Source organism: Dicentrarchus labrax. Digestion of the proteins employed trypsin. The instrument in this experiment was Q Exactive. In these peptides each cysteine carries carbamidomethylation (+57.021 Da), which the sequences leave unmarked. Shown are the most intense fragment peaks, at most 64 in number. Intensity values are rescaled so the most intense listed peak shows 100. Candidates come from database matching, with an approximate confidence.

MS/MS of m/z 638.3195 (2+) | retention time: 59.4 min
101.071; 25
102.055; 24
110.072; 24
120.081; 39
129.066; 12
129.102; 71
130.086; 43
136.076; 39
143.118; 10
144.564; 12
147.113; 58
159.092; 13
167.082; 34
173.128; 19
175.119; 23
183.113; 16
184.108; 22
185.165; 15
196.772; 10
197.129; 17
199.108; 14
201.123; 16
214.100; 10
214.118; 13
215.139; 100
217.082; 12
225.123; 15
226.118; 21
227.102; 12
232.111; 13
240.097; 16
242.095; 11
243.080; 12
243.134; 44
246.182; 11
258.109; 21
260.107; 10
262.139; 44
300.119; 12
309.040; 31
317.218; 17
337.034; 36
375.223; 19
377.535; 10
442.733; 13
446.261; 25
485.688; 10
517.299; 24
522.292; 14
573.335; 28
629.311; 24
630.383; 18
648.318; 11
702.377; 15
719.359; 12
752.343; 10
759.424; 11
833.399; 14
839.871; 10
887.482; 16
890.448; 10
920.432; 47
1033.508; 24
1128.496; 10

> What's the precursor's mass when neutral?
1274.624 Da, found by subtracting 1.00728 from the m/z and multiplying the difference by 2.

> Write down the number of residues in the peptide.
Its length is 11 residues.

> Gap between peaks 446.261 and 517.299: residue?
Peak-to-peak difference 71.038; matches alanine (A), residue mass 71.037.

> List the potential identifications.
QMEQELAEAVK
Match probability: 0.90

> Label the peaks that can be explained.
147.113 y1; 246.182 y2; 317.218 y3; 446.261 y4; 517.299 y5; 630.383 y6; 759.424 y7; 887.482 y8; 260.107 b2; 129.102 y1-H2O; 130.086 y1-NH3; 242.095 b2-H2O; 243.080 b2-NH3; 101.071 a1; 232.111 a2; 629.311 precursor-H2O++; 102.055 imm. E